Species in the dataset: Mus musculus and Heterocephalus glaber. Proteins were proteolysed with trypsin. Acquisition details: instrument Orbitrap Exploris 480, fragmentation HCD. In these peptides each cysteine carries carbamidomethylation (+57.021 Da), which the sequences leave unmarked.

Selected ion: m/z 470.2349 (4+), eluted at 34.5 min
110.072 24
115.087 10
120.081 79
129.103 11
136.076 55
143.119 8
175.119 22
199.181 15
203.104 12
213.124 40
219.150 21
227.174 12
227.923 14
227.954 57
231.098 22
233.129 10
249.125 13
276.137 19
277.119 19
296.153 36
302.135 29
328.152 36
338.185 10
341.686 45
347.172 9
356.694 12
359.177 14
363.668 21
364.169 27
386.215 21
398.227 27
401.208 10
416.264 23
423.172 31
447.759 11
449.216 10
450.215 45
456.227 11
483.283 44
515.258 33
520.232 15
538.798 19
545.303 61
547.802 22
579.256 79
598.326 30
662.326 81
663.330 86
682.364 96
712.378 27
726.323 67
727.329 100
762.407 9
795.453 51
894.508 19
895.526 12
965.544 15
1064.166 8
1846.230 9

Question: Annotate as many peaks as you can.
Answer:
m/z 110.072: H immonium
m/z 136.076: Y immonium
m/z 175.119: y1
m/z 276.137: b2
m/z 302.135: int. TEA
m/z 341.686: y5 2+
m/z 359.177: b3-CH4SO
m/z 398.227: y6 2+
m/z 416.264: y3
m/z 423.172: b3
m/z 447.759: y7 2+
m/z 456.227: b4-CH4SO
m/z 483.283: y8 2+
m/z 520.232: b4
m/z 538.798: y9-H2O 2+
m/z 545.303: y4
m/z 547.802: y9 2+
m/z 598.326: y10 2+
m/z 682.364: y5
m/z 795.453: y6
m/z 894.508: y7
m/z 965.544: y8

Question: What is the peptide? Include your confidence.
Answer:
* M(ox)KM(ox)PYTEAVIHEIQR [high, 90%]

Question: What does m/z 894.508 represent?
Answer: mz=894.508; ion=y7; description=the last 7 residues (VIHEIQR), charge 1+